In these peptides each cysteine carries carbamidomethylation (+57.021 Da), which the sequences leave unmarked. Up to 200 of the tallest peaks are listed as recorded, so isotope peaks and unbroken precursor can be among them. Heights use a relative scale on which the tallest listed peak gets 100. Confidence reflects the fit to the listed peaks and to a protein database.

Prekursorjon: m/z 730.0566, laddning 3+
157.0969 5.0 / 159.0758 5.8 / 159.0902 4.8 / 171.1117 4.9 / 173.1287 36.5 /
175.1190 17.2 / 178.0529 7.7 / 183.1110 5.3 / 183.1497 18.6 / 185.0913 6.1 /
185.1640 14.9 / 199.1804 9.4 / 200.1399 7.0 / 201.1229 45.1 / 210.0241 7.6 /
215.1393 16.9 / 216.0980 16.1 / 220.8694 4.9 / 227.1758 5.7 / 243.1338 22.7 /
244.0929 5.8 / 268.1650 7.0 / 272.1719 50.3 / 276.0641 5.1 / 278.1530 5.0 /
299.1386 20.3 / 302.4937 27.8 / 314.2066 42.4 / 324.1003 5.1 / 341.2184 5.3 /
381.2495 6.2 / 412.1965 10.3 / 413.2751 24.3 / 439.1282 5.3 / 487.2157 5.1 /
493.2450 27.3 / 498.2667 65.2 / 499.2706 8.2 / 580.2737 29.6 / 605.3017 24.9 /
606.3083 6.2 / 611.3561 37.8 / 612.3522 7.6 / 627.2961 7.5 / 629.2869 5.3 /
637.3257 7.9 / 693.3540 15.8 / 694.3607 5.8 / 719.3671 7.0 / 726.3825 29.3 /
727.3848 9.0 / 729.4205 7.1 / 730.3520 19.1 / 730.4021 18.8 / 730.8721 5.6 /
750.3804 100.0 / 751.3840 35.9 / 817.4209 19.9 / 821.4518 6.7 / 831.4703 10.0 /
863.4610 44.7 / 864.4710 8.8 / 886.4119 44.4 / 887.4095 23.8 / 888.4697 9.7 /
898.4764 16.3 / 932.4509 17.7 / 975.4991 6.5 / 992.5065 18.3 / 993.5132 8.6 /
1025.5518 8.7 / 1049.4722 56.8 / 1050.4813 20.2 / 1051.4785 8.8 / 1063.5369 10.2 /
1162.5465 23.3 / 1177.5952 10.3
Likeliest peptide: SLLVLENELNAELGLSGASMK
Confidence in the match: almost certain, 99%
Modifications: none | Calculated mass: 2187.1457 Da | Share of listed intensity explained: 38% | Cleavages seen: 13 of 20 | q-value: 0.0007 | Protein match: Apolipoprotein B-100 (APOB, P04114) | Residues: 1663-1683 | Observed mass: 2187.148 Da | Residues whose order the peaks leave open: S1-L2, L5-E8, G17-S19, M20-K21
Fragment matches: {"750.3804": "y8", "201.1229": "b2", "863.4610": "y9", "314.2066": "b3", "173.1287": "a2", "751.3840": "y8 iso1", "580.2737": "y6", "493.2450": "y5", "413.2751": "b4", "992.5065": "y10", "898.4764": "b8", "216.0980": "internal SGA", "693.3540": "y7", "1177.5952": "y12", "1063.5369": "y11", "864.4710": "y9 iso1", "993.5132": "y10 iso1", "637.3257": "y13-NH3++", "694.3607": "y7 iso1", "183.1110": "b2-H2O", "278.1530": "y2"}

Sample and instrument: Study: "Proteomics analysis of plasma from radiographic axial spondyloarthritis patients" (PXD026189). This sample is of Homo sapiens origin. Recorded for this sample: material: depleted plasma; time: baseline; treatment: none (pre-treatment); clinical group: axial spondyloarthritis, responder. Digestion was done with trypsin. The data come from Q Exactive HF.